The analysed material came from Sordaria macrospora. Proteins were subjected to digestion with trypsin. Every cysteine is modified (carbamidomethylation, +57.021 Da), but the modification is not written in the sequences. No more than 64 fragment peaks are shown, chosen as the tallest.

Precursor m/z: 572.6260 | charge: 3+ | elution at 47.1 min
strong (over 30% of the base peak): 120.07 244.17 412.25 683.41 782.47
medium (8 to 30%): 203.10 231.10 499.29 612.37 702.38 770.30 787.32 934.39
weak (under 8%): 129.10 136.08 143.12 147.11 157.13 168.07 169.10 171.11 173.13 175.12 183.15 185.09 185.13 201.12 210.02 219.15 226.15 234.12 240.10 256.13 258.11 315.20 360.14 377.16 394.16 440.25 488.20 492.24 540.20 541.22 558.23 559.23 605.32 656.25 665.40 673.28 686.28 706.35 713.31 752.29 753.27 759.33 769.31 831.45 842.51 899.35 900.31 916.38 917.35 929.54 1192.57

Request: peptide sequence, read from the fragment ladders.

With m/z 572.6260 and charge 3+, the precursor has a neutral mass of 1714.856 Da.

y ladder as read from the C-terminus, with water plus a proton (19.018) as the base:
y1 147.11: +128.09 = K
y2 244.17: +97.06 = P
y3 315.20: +71.03 = A
y4 412.25: +97.05 = P
y5 499.29: +87.04 = S
y6 612.37: +113.08 = L/I
y7 683.41: +71.04 = A
y8 782.47: +99.06 = V
y9 929.54: +147.07 = F
Beyond the last y ion, up to the whole peptide (MH+): 786.32 = a stretch of undetermined residues

The b ions, taken from the N-terminus, build up from a proton (1.007):
b2 231.10: +230.09 = a gap that may be E + T, or M + V (this step gives no order)
b3 360.14: +129.04 = E
b4 488.20: +128.06 = Q
b5 559.23: +71.03 = A
b6 673.28: +114.05 = N
b7 787.32: +114.04 = N
b8 934.39: +147.07 = F

From these steps alone: <230.09>EQANNFVALSPAPK. Read L as L or I.

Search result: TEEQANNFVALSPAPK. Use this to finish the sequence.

Gap 230.09 -> TE (230.090)
The whole peptide comes to 1714.853 Da, against 1714.856 measured.

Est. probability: 0.99
Annotated peaks:
ion	m/z
y(1)+	147.11
y(2)+	244.17
y(3)+	315.20
y(4)+	412.25
y(5)+	499.29
y(6)+	612.37
y(7)+	683.41
y(8)+	782.47
y(9)+	929.54
b(2)+	231.10
b(3)+	360.14
b(4)+	488.20
b(5)+	559.23
b(6)+	673.28
b(7)+	787.32
b(8)+	934.39
y(1)-H2O+	129.10
y(2)-H2O+	226.15
y(7)-H2O+	665.40
b(5)-H2O+	541.22
b(6)-NH3+	656.25
b(7)-H2O+	769.31
b(7)-NH3+	770.30
b(8)-H2O+	916.38
a(2)+	203.10
a(7)+	759.33
int. VA-CO	143.12
int. AL-CO	157.13
int. PA	169.10
int. VA	171.11
int. LS-CO	173.13
int. SP	185.09
int. AL	185.13
int. LS	201.12
int. EQ-H2O	240.10
int. SPA	256.13
int. EQ	258.11